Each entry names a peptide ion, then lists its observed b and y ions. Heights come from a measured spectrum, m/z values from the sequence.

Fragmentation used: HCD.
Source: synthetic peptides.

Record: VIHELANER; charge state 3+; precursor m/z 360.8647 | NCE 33
175.119 <92.9> "y1+"
213.160 <3.4> "b2+"
240.134 <3.4> "b4++"
304.162 <37.1> "y2+"
350.219 <76.0> "b3+"
418.204 <100.0> "y3+"
434.717 <41.8> "y7++"
479.261 <58.3> "b4+"
489.242 <63.4> "y4+"
592.345 <6.7> "b5+"
602.326 <58.4> "y5+"
731.368 <98.7> "y6+"
868.427 <4.5> "y7+"

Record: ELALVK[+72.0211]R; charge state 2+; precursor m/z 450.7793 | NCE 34
175.119 <27.8> "y1+"
243.134 <14.9> "b2+"
294.197 <4.7> "y4++"
314.171 <4.3> "b3+"
375.235 <39.9> "y2+"
474.303 <85.8> "y3+"
587.388 <52.4> "y4+"
658.425 <100.0> "y5+"
771.509 <3.5> "y6+"

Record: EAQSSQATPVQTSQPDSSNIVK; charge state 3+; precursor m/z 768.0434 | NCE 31
147.113 <13.5> "y1+"
201.087 <6.5> "b2+"
246.181 <10.8> "y2+"
324.190 <0.3> "y6++"
329.146 <9.5> "b3+"
359.265 <3.5> "y3+"
416.178 <7.0> "b4+"
430.230 <24.7> "y8++"
473.308 <4.9> "y4+"
494.259 <2.2> "y9++"
503.210 <3.3> "b5+"
560.340 <2.9> "y5+"
631.268 <7.7> "b6+"
647.372 <17.0> "y6+"
702.305 <5.5> "b7+"
750.389 <30.7> "y14++"
762.399 <7.5> "y7+"
800.912 <5.0> "y15++"
803.353 <16.3> "b8+"
859.452 <100.0> "y8+"
943.976 <1.6> "y18++"
987.511 <8.3> "y9+"
999.474 <7.8> "b10+"
1074.543 <12.5> "y10+"
1127.533 <3.2> "b11+"
1175.590 <12.2> "y11+"
1303.649 <7.2> "y12+"
1402.717 <0.9> "y13+"
1499.770 <1.5> "y14+"

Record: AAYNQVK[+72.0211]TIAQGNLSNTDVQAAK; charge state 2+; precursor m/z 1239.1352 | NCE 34
147.113 <18.5> "y1+"
218.150 <34.6> "y2+"
289.187 <38.8> "y3+"
306.145 <35.5> "b3+"
417.246 <62.4> "y4+"
420.188 <32.6> "b4+"
516.314 <90.9> "y5+"
548.246 <63.3> "b5+"
631.341 <38.6> "y6+"
647.315 <42.9> "b6+"
732.389 <34.8> "y7+"
846.432 <15.4> "y8+"
847.431 <45.2> "b7+"
933.464 <77.8> "y9+"
1046.548 <31.2> "y10+"
1160.591 <26.9> "y11+"
1217.612 <100.0> "y12+"
1345.671 <34.3> "y13+"
1416.708 <95.8> "y14+"
1630.839 <28.6> "y16+"
1631.839 <61.5> "b15+"

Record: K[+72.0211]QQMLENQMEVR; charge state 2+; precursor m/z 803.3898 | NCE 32
175.119 <34.7> "y1+"
274.187 <33.6> "y2+"
329.182 <100.0> "b2+"
403.230 <17.7> "y3+"
453.211 <2.1> "y7++"
457.241 <60.7> "b3+"
534.270 <16.9> "y4+"
536.758 <0.4> "b8++"
588.281 <15.1> "b4+"
639.302 <0.7> "y10++"
662.329 <11.7> "y5+"
701.365 <5.7> "b5+"
716.334 <1.0> "b11++"
776.372 <60.5> "y6+"
830.408 <1.9> "b6+"
905.415 <65.4> "y7+"
1018.499 <67.2> "y8+"
1072.509 <1.0> "b8+"
1149.539 <65.6> "y9+"
1203.550 <0.9> "b9+"
1277.598 <93.6> "y10+"
1405.656 <9.6> "y11+"
1431.661 <1.4> "b11+"

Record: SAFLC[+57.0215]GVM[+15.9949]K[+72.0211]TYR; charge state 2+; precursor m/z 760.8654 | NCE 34
159.076 <22.7> "b2+"
175.119 <22.9> "y1+"
306.145 <100.0> "b3+"
338.182 <16.0> "y2+"
419.229 <8.7> "b4+"
439.230 <18.0> "y3+"
443.229 <3.3> "y6++"
639.346 <24.3> "y4+"
681.831 <3.3> "y10++"
786.381 <34.9> "y5+"
885.450 <13.0> "y6+"
942.471 <77.3> "y7+"

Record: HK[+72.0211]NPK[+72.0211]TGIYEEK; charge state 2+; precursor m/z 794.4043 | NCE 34
147.113 <20.9> "y1+"
276.155 <31.6> "y2+"
338.182 <100.0> "b2+"
405.198 <12.1> "y3+"
425.725 <2.5> "b6++"
452.225 <25.9> "b3+"
454.235 <4.6> "b7++"
510.777 <1.6> "b8++"
549.278 <1.5> "b4+"
568.261 <34.2> "y4+"
568.795 <5.7> "y9++"
681.345 <7.2> "y5+"
725.875 <1.5> "y11++"
738.367 <24.1> "y6+"
749.394 <13.8> "b5+"
839.415 <28.8> "y7+"
850.442 <6.3> "b6+"
907.463 <24.1> "b7+"
1020.547 <33.3> "b8+"
1039.531 <10.4> "y8+"
1136.583 <79.5> "y9+"
1183.611 <11.5> "b9+"
1250.626 <50.3> "y10+"
1312.653 <10.8> "b10+"
1441.696 <6.2> "b11+"
1450.742 <14.0> "y11+"

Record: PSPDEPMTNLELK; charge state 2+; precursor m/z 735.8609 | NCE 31
147.113 <28.9> "y1+"
185.092 <61.0> "b2+"
260.197 <17.5> "y2+"
282.145 <2.9> "b3+"
389.239 <8.4> "y3+"
397.172 <10.6> "b4+"
473.257 <13.1> "y8++"
502.324 <3.9> "y4+"
526.214 <18.5> "b5+"
537.779 <2.1> "y9++"
595.292 <3.2> "y10++"
616.366 <8.7> "y5+"
623.267 <2.8> "b6+"
643.818 <49.7> "y11++"
687.334 <13.9> "y12++"
717.414 <9.9> "y6+"
754.308 <3.1> "b7+"
848.455 <8.1> "y7+"
945.507 <100.0> "y8+"
969.398 <2.9> "b9+"
1074.550 <19.4> "y9+"
1189.577 <19.5> "y10+"
1211.525 <2.1> "b11+"
1286.630 <20.5> "y11+"
1324.609 <1.4> "b12+"
1373.662 <4.7> "y12+"

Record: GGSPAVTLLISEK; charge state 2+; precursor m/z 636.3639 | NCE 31
115.050 <19.6> "b2+"
147.113 <37.6> "y1+"
202.082 <23.3> "b3+"
276.155 <11.1> "y2+"
299.135 <10.5> "b4+"
351.723 <1.7> "y6++"
363.187 <43.9> "y3+"
370.172 <14.6> "b5+"
402.247 <0.7> "y7++"
469.241 <21.1> "b6+"
476.271 <20.8> "y4+"
487.300 <1.1> "y9++"
535.826 <61.9> "y10++"
570.288 <1.8> "b7+"
579.342 <2.7> "y11++"
589.356 <24.4> "y5+"
702.440 <27.2> "y6+"
803.487 <100.0> "y7+"
902.556 <58.9> "y8+"
973.593 <35.1> "y9+"
1070.646 <13.2> "y10+"

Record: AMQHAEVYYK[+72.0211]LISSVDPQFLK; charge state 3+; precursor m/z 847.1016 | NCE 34
147.113 <15.9> "y1+"
260.197 <5.6> "y2+"
268.166 <1.9> "y4++"
407.265 <16.1> "y3+"
468.202 <7.1> "b4+"
535.324 <2.8> "y4+"
539.240 <13.4> "b5+"
632.377 <100.0> "y5+"
647.300 <8.5> "b10++"
668.282 <21.5> "b6+"
703.842 <2.2> "b11++"
747.404 <12.2> "y6+"
767.350 <39.0> "b7+"
846.472 <9.0> "y7+"
847.416 <19.1> "b14++"
930.414 <36.4> "b8+"
933.504 <20.4> "y8+"
1020.536 <53.6> "y9+"
1093.477 <38.3> "b9+"
1133.620 <25.8> "y10+"
1246.704 <11.8> "y11+"
1293.593 <25.1> "b10+"
1406.677 <12.1> "b11+"

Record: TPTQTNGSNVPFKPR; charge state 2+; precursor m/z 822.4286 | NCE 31
175.119 <50.9> "y1+"
199.108 <25.9> "b2+"
272.172 <100.0> "y2+"
300.155 <11.9> "b3+"
400.267 <3.3> "y3+"
428.214 <13.9> "b4+"
529.262 <14.5> "b5+"
547.335 <4.7> "y4+"
608.825 <10.8> "y11++"
644.388 <92.9> "y5+"
672.855 <2.9> "y12++"
700.326 <2.8> "b7+"
723.378 <3.3> "y13++"
735.373 <3.1> "b14++"
743.456 <13.9> "y6+"
771.905 <33.3> "y14++"
944.531 <29.8> "y8+"
1000.469 <12.1> "b10+"
1001.553 <15.6> "y9+"
1115.596 <41.5> "y10+"
1216.643 <37.0> "y11+"
1344.702 <9.7> "y12+"
1445.750 <5.5> "y13+"

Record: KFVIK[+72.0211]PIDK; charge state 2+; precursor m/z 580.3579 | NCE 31
147.113 <48.5> "y1+"
262.140 <40.6> "y2+"
276.171 <30.2> "b2+"
375.239 <13.7> "b3+"
472.277 <100.0> "y4+"
488.323 <6.6> "b4+"
672.393 <43.1> "y5+"
688.439 <10.7> "b5+"
785.477 <39.4> "y6+"
785.492 <39.4> "b6+"
884.545 <64.9> "y7+"
898.576 <7.8> "b7+"
1013.603 <0.8> "b8+"
1031.614 <48.4> "y8+"

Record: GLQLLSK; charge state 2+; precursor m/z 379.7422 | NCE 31
147.113 <29.0> "y1+"
171.113 <59.8> "b2+"
230.660 <0.3> "y4++"
234.145 <70.5> "y2+"
294.689 <4.1> "y5++"
299.171 <22.7> "b3+"
347.229 <44.8> "y3+"
351.231 <3.2> "y6++"
412.255 <4.0> "b4+"
460.313 <59.3> "y4+"
525.340 <2.4> "b5+"
588.372 <100.0> "y5+"
612.372 <1.0> "b6+"
701.456 <0.5> "y6+"

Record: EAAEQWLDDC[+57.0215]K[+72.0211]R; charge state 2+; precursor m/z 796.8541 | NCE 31
175.119 <37.5> "y1+"
201.087 <100.0> "b2+"
272.124 <23.0> "b3+"
375.235 <3.8> "y2+"
401.167 <17.0> "b4+"
439.705 <7.0> "y6++"
529.225 <4.9> "b5+"
532.745 <4.3> "y7++"
709.798 <2.5> "b11++"
715.305 <5.7> "b6+"
765.320 <3.7> "y5+"
828.389 <1.9> "b7+"
878.404 <10.4> "y6+"
1064.483 <2.9> "y7+"